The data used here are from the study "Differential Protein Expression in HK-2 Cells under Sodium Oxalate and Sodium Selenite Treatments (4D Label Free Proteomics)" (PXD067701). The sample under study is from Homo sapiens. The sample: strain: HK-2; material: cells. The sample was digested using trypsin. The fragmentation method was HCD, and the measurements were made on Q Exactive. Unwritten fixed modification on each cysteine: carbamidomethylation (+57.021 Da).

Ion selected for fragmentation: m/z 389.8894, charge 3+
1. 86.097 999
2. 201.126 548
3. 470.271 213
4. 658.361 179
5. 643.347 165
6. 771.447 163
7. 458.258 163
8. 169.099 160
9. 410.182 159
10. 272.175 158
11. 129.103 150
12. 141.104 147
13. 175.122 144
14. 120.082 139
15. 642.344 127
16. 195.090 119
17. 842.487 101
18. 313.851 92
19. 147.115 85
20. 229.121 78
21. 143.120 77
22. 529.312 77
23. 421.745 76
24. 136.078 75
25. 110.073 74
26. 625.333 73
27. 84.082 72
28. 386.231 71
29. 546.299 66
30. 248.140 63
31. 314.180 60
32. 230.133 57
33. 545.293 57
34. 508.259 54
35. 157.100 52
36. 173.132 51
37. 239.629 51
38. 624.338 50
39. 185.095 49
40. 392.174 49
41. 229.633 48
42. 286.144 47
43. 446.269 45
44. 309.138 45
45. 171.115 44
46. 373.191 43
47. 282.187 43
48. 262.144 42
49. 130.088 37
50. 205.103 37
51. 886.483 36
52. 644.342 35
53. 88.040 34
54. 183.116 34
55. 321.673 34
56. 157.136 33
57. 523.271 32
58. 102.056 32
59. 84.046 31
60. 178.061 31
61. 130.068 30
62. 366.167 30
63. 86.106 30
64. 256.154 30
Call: DLPALEEKPR
Reliability: 0.99
Other possibilities: nothing close
Modifications: none; Formula: C51H86N14O17; Share of listed intensity explained: 55%; Taxon: Homo sapiens; Neutral mass: 1166.646 Da; Termini: one end was not made by the enzyme; Order not fixed by the main ion series: D1-L2, E7-K8
Ion assignments: immonium E-H2O (84.05), immonium K-NH3 (84.08), immonium L/I (86.10), a1 (88.04), immonium E (102.06), int(PA-CO) (141.10), int(PA) (169.10), y1 (175.12), a2 (201.13), b2 (229.12), y4-H2O^2 (256.15), y2 (272.18), y8^3 (313.85), y6^2 (386.23), y7^2 (421.75), y8^2 (470.27), y4 (529.31), y5 (658.36), y6 (771.45), y7 (842.49)